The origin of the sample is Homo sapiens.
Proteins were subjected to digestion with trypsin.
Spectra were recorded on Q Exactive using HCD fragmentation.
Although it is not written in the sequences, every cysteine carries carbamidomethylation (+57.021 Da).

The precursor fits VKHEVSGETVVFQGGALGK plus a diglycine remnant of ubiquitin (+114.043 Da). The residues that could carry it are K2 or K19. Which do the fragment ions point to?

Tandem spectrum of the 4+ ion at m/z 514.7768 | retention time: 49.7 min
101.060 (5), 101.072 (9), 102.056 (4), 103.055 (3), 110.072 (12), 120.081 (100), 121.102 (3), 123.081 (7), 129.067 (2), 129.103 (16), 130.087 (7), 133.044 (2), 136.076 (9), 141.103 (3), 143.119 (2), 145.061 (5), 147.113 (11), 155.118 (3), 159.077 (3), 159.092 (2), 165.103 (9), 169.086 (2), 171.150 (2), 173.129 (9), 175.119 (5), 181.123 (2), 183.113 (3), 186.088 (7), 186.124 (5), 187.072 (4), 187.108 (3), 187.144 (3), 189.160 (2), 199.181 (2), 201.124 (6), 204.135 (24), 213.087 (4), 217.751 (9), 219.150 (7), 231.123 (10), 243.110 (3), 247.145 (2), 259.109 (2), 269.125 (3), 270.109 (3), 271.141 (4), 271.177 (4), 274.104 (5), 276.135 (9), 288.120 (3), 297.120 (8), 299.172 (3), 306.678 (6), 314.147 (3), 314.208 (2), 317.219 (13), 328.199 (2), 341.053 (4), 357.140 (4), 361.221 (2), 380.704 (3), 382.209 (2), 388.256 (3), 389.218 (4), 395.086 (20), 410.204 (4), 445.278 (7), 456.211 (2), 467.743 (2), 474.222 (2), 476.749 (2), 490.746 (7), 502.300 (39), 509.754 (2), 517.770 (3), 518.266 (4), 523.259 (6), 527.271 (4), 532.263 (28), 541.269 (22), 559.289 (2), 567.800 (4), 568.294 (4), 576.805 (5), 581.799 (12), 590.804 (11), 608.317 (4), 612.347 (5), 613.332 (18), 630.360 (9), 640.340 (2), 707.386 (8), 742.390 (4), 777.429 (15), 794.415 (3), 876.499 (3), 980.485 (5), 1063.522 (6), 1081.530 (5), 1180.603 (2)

Modified at K2: VK(+114.04)HEVSGETVVFQGGALGK. Placement on K2 fits y2 at 204.135, b9^2+ at 541.269 and y8 at 777.429; placement on K19 does not.

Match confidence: very high
Ions assigned:
  120.081 imm F
  502.300 y6
  532.263 b9-H2O^2+
  204.135 y2
  541.269 b9^2+
  613.332 y7-NH3
  129.103 y1-H2O
  777.429 y8
  317.219 y3
  581.799 b10-H2O^2+
  110.072 imm H
  590.804 b10^2+
  147.113 y1
  173.129 int(TV-CO)
  276.135 int(FQ)
  630.360 y7
  101.072 imm Q
  707.386 b5
  490.746 b8^2+
  130.087 y1-NH3
  186.088 int(QG)
  445.278 y5
  219.150 int(VF-CO)
  1063.522 b9-H2O
  201.124 int(TV)
  980.485 b8
  186.124 y2-H2O
  1081.530 b9
  274.104 int(SGE)
  145.061 int(SG)
  389.218 y8^2+
  102.056 imm E
  187.072 int(GE)
  608.317 b4
  270.109 int(GET-H2O)
  388.256 y4
  299.172 int(GGAL)
  794.415 b6
  380.704 y8-NH3^2+
  876.499 y9
  187.108 y2-NH3
  183.113 int(TV-H2O)
  288.120 int(GET)
  314.147 int(QGGA)
  243.110 int(QGG)
  159.077 int(GE-CO)
  1180.603 b10
  640.340 b11^2+
  129.067 int(GA)
  247.145 int(VF)